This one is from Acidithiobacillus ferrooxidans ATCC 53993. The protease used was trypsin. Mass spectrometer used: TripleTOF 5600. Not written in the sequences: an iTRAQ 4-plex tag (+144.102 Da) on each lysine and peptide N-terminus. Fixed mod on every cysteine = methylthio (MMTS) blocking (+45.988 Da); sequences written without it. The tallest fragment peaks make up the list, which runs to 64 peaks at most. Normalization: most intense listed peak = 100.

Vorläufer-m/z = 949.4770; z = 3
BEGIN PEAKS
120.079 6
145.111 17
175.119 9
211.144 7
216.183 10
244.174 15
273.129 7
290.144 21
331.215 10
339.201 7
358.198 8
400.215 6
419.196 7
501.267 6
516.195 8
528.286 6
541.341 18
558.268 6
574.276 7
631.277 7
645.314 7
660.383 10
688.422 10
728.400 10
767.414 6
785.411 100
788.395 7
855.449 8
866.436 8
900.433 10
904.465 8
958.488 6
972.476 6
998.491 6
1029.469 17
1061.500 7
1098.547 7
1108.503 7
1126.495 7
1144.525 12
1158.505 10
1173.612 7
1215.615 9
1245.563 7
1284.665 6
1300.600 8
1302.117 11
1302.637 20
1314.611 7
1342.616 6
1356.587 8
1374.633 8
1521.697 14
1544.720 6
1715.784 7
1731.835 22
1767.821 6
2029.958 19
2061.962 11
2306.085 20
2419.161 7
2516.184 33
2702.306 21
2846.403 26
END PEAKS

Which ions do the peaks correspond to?
175.119 = y1 +R, 290.144 = y2 +D, 419.196 = y3 +E, 728.400 = y6 +PVL, 785.411 = y7 +G, 900.433 = y8 +D, 1029.469 = y9 +E, 1144.525 = y10 +D, 1300.600 = y11 +R, 2029.958 = y18, 2306.085 = y20 +FE, 2419.161 = y21 +L, 2516.184 = y22 +P, 1302.117 = y23^2 +S, 244.174 = b1 +V, 331.215 = b2 +S, 541.341 = b4 +PL, 688.422 = b5 +F, 767.414 = y7-H2O, 1126.495 = y10-H2O, 1544.720 = y13-H2O, 1715.784 = y15-NH3, 216.183 = a1, 2846.403 = precursor, 211.144 = PL internal, 120.079 = imm. F

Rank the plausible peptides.
VSPLFESPLGLFDRDEDGPVLEDR - confident